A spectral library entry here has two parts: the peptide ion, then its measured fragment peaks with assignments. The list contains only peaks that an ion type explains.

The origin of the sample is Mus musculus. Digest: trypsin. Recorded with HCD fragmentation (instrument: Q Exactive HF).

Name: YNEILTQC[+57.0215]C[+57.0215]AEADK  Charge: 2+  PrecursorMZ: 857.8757
    '147.1129' '78' y1
    '197.1287' '43' internal LT-H2O
    '215.1394' '58' internal LT
    '226.0831' '44' internal NE-H2O
    '230.1133' '36' internal TQ
    '243.1346' '61' internal EI
    '244.0931' '228' internal NE
    '250.1189' '39' a2
    '261.0869' '280' b2-NH3
    '262.1410' '87' y2
    '278.1137' '689' b2
    '321.0698' '38' internal C[+57.0215]C[+57.0215]
    '333.1777' '129' y3
    '357.1779' '211' internal NEI
    '379.1619' '91' a3
    '390.1309' '142' b3-NH3
    '392.1040' '43' internal C[+57.0215]C[+57.0215]A
    '407.1562' '1000' b3
    '462.2208' '123' y4
    '492.2464' '82' a4
    '503.2156' '99' b4-NH3
    '520.2407' '268' b4
    '521.1514' '46' internal C[+57.0215]C[+57.0215]AE
    '533.2568' '132' y5
    '633.3250' '40' b5
    '693.2899' '180' y6
    '853.3210' '339' y7
    '963.3667' '71' y8-H2O
    '964.3501' '141' y8-NH3
    '981.3773' '229' y8
    '1064.4130' '77' y9-H2O
    '1082.4247' '918' y9
    '1177.4977' '79' y10-H2O
    '1195.5103' '811' y10
    '1308.5979' '252' y11
    '1437.6337' '122' y12
Conf.: near certain

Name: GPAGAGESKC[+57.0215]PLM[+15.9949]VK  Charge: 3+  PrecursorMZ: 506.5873
    '141.1024' '115' internal PA-CO
    '147.1131' '243' y1
    '155.0818' '1000' b2
    '169.0974' '78' internal PA
    '186.0876' '62' internal GAG
    '187.0716' '167' internal GE
    '198.1243' '68' a3
    '208.1095' '74' b3-H2O
    '216.1346' '169' internal SK
    '226.1189' '258' b3
    '246.1818' '188' y2
    '258.1087' '55' internal AGE
    '329.2198' '109' y3-CH4SO
    '382.1968' '53' y6(2+)
    '393.2169' '165' y3
    '457.2484' '59' internal PLM[+15.9949]V
    '487.5812' '129' y14(3+)
    '489.7591' '115' y8(2+)
    '539.3556' '280' y5-CH4SO
    '550.7913' '125' y10-CH4SO(2+)
    '582.7925' '226' y10(2+)
    '586.3098' '97' y11-CH4SO(2+)
    '603.3546' '611' y5
    '614.8220' '312' y12-CH4SO(2+)
    '618.3124' '155' y11(2+)
    '646.8214' '405' y12(2+)
    '650.3406' '615' y13-CH4SO(2+)
    '682.3392' '552' y13(2+)
    '699.3872' '214' y6-CH4SO
    '763.3866' '368' y6
    '827.4802' '56' y7-CH4SO
    '891.4800' '84' y7
    '914.5135' '109' y8-CH4SO
    '978.5125' '221' y8
Conf.: near certain